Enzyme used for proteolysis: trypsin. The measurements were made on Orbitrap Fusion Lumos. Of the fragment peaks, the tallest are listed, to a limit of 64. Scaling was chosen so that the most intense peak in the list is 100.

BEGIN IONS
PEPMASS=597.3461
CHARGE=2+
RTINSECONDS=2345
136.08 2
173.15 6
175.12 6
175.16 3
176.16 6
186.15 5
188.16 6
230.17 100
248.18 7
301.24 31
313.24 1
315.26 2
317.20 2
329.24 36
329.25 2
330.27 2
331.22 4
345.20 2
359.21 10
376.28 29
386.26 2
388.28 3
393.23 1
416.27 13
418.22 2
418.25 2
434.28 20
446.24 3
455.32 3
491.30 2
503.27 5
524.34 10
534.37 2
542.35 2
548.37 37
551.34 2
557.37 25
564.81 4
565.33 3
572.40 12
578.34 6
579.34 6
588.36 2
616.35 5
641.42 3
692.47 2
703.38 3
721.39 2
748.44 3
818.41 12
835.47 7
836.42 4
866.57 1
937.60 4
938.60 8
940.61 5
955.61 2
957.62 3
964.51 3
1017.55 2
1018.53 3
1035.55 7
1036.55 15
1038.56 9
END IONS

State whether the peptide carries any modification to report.
Yes. To report: a TMT 6/10/11-plex tag on the N-terminus and a TMT 6/10/11-plex tag on K7.

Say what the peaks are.
230.17 [whole tag], 376.28 [y1+], 818.41 [b6+], 359.21 [b1+], 835.47 [y6+], 578.34 [y3+], 503.27 [b3+], 616.35 [b4+], 331.22 [a1+], 748.44 [y5+], 446.24 [b2+], 703.38 [b5+], 588.36 [a4+], 491.30 [y2+], 418.25 [a2+]

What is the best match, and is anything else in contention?
[TMT6plex]-ESGLSDK[TMT6plex]
Certainty: 99%

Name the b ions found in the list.
b1, b2, b3, b4, b5 and b6.

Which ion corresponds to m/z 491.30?
Ion: y2+. m/z: 491.30. Corresponds to the last 2 residues (DK), charge 1+.

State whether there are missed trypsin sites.
Missed cleavages: none.

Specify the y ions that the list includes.
y1, y2, y3, y5 and y6.